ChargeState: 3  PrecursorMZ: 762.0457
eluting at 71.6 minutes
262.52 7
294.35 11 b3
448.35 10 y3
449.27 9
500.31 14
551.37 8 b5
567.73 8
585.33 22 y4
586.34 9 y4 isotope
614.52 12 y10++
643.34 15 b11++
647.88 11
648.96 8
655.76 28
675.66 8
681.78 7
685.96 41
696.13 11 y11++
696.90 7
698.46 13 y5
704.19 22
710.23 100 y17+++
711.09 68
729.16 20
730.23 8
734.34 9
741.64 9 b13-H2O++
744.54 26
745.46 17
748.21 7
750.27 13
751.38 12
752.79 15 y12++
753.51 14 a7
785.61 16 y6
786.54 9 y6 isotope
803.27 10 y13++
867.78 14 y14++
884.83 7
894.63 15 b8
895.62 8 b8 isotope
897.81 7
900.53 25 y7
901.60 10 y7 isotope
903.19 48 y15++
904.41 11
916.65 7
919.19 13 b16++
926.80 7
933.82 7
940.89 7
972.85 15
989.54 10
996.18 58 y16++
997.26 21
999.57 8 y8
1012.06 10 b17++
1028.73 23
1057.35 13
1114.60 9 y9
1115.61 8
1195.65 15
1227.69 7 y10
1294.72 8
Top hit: VGHWAETLYLDVDSIHWSR
ID confidence: high, 99%
Calculated mass: 2283.1073 Da
Precursor mass error: +3.5 ppm
Share of listed intensity explained: 50%
Organism: Mus musculus
Residues whose order the peaks leave open: V1-G2, S18-R19

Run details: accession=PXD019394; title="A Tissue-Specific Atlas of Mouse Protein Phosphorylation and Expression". Taxonomy: Mus musculus. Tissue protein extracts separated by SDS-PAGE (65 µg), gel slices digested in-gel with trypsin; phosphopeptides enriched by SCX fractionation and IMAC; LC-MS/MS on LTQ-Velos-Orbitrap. The sample: run type: fraction series; material: brain; extract: whole proteome, in-gel tryptic digest; fraction: 3. The protein sample was treated with trypsin for digestion. Method used for fragmentation: CID. Fragment m/z values are accurate only to about 0.5.